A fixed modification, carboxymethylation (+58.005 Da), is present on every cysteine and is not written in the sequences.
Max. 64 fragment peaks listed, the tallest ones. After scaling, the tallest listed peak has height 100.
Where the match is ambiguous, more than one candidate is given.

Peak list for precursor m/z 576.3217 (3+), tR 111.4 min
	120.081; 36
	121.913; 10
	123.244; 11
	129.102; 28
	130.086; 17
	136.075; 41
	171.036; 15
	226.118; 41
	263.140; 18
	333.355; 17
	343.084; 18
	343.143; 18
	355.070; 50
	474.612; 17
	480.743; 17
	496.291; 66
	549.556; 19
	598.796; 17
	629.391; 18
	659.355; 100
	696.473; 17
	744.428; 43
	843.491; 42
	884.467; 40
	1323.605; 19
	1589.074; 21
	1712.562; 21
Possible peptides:
1. RLPEYPQVDDLLLR (confidence 90%)
Monoisotopic mass: 1725.9414 Da | Mass error: +1.1 ppm | Share of listed intensity explained: 48% | Protein: Translation initiation factor eIF2B subunit delta (EIF2B4, Q9UI10) | Organism: Homo sapiens
Interpreted peaks:
	120.081; 36 = none
	121.913; 10 = none
	123.244; 11 = none
	129.102; 28 = none
	130.086; 17 = none
	136.075; 41 = immonium Y
	171.036; 15 = none
	226.118; 41 = int PQ
	263.140; 18 = none
	333.355; 17 = none
	343.084; 18 = none
	343.143; 18 = none
	355.070; 50 = none
	474.612; 17 = none
	480.743; 17 = none
	496.291; 66 = b4
	549.556; 19 = none
	598.796; 17 = none
	629.391; 18 = none
	659.355; 100 = b5
	696.473; 17 = none
	744.428; 43 = y6
	843.491; 42 = y7
	884.467; 40 = b7
	1323.605; 19 = none
	1589.074; 21 = none
	1712.562; 21 = none

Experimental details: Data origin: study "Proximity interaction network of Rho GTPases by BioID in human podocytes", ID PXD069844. Species sampled: Homo sapiens. The sample: material: immortalized podocytes, streptavidin pulldown. Digestion was done with trypsin. Instrument: Orbitrap Fusion.